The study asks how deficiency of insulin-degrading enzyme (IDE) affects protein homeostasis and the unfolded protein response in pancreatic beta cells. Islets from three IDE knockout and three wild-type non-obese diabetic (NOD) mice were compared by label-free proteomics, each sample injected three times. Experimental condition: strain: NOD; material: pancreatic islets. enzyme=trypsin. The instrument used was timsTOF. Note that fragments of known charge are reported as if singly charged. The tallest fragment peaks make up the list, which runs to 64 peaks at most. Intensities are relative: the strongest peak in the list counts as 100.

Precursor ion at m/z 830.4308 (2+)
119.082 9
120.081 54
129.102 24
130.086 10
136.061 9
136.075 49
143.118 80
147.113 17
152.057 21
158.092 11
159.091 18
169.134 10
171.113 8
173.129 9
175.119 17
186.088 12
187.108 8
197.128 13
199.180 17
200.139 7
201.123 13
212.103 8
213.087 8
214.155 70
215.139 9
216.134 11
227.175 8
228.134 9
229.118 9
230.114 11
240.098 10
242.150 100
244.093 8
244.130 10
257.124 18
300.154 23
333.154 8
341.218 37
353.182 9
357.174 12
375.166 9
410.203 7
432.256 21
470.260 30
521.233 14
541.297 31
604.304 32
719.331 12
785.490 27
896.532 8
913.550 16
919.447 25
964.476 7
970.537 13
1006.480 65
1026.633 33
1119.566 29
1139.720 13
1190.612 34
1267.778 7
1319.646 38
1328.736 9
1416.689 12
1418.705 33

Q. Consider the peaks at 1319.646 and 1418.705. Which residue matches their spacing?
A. The two peaks differ by 99.059; this matches valine (V), residue mass 99.068.

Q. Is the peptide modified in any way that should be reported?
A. Yes, as follows: carbamidomethylation on the N-terminus.

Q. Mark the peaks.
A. [(143.118, "a1"), (158.092, "y1-NH3"), (171.113, "b1"), (173.129, "internal LS-CO"), (175.119, "y1"), (201.123, "internal LS"), (214.155, "a2"), (229.118, "internal VE"), (242.150, "b2"), (300.154, "internal AVE"), (341.218, "b3"), (432.256, "y4"), (470.260, "b4"), (541.297, "b5"), (604.304, "y6"), (719.331, "y7"), (919.447, "y9"), (1006.480, "y10"), (1119.566, "y11"), (1319.646, "y13"), (1418.705, "y14")]

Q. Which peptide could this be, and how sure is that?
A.
#1 [Carbamidomethyl]-LAVEALSSLDGDLSGR 90%

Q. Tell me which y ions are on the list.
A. y1, y4, y6, y7, y9, y10, y11, y13 and y14.